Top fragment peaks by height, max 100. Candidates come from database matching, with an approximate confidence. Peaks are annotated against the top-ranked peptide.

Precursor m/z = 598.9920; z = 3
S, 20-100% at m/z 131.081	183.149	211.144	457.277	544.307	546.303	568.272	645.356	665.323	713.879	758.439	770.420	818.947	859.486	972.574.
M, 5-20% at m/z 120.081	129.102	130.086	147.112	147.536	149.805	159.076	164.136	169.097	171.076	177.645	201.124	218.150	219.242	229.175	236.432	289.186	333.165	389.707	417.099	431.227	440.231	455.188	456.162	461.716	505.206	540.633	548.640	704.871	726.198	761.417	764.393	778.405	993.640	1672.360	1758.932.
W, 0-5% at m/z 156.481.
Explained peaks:
- y1 +K, 147.112
- y2 +A, 218.150
- y3 +A, 289.186
- y5 +PA, 457.277
- y6 +S, 544.307
- y7 +T, 645.356
- y8 +L, 758.439
- y9 +T, 859.486
- y10 +L, 972.574
- y14^2+, 713.879
- y15^2+ +L, 770.420
- y16^2+ +P, 818.947
- y16^3+, 546.303
- b2 +SA, 159.076
- y1-18, 129.102
- y1-17, 130.086
- y2-17, 201.124
- y14-18^2+, 704.871
- y15-18^2+, 761.417
- a2, 131.081
- internal-AP, 169.097
- internal-PL-28, 183.149
- internal-PL, 211.144
- internal-TSEH, 455.188
- internal-PLTSEH, 665.323
Interpretation: SAPLTSEHLTLTSPAAAK [0.99]
Chemical formula: C78H131N21O27
Theoretical neutral mass: 1793.9523 Da
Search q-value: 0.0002
Observed mass: 1793.954 Da
Residues the ladder does not order: S1-A2, T5-H8, P14-A15

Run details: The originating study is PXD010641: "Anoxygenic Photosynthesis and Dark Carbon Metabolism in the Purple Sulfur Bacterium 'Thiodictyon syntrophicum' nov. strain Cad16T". Material from Candidatus Thiodictyon syntrophicum str. Cad16 was analysed. Experimental condition: strain: Cad16T; genome: GCA_002813775.1; material: cells from in situ dialysis bag culture; medium: autotrophic Pfennig's medium II; setting: Lake Cadagno chemocline, in situ. enzyme=trypsin. Instrument: Q Exactive (fragmentation by HCD).